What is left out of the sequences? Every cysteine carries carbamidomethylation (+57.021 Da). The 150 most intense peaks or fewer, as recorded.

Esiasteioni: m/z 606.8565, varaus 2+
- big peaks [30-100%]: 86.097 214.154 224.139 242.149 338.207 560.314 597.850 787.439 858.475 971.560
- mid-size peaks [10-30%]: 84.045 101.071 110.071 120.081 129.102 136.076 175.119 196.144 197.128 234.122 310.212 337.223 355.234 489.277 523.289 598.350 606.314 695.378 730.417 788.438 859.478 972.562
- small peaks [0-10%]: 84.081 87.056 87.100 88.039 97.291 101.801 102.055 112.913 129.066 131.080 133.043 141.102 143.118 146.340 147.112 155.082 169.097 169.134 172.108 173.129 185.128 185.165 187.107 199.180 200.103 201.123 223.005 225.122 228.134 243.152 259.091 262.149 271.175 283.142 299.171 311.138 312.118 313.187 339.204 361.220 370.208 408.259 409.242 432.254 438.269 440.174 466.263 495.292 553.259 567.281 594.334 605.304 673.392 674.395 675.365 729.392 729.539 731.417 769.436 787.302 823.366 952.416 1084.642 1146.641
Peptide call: QILQKLQADR (prob. 0.95)
Molecular formula: C52H93N17O16; Backbone bonds with an ion: 5 of 9; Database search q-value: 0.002; Protein: S1 RNA binding domain-containing protein (TGGT1_217790, S7WA24); Taxon: Toxoplasma gondii; Precursor neutral mass: 1211.698 Da; Residues whose order the peaks leave open: K5-D9
Peak identities:
* 858.48 = y_7
* 86.10 = Imm-L/I
* 971.56 = y_8
* 214.15 = a_2
* 597.85 = precursor-H2O²⁺
* 242.15 = b_2
* 338.21 = b_3-NH3
* 224.14 = b_2-H2O
* 355.23 = b_3
* 730.42 = y_6
* 175.12 = y_1
* 101.07 = a_1
* 859.48 = y_7 isotope
* 972.56 = y_8 isotope
* 337.22 = b_3-H2O
* 84.05 = Imm-Q-NH3
* 598.35 = precursor-H2O²⁺ isotope
* 84.08 = Imm-K-NH3
* 225.12 = b_2-NH3
* 731.42 = y_6 isotope
* 466.26 = b_4-NH3
* 243.15 = b_2 isotope
* 313.19 = int LQA
* 87.10 = Imm-L/I isotope
* 200.10 = int QA
* 1084.64 = y_9
* 88.04 = Imm-D
* 172.11 = int QA-CO

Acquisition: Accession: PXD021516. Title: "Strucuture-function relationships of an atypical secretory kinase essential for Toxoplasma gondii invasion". Biological source: Toxoplasma gondii GT1. Enzymatic digestion was performed using trypsin. The experiment used Q Exactive Plus as its mass spectrometer.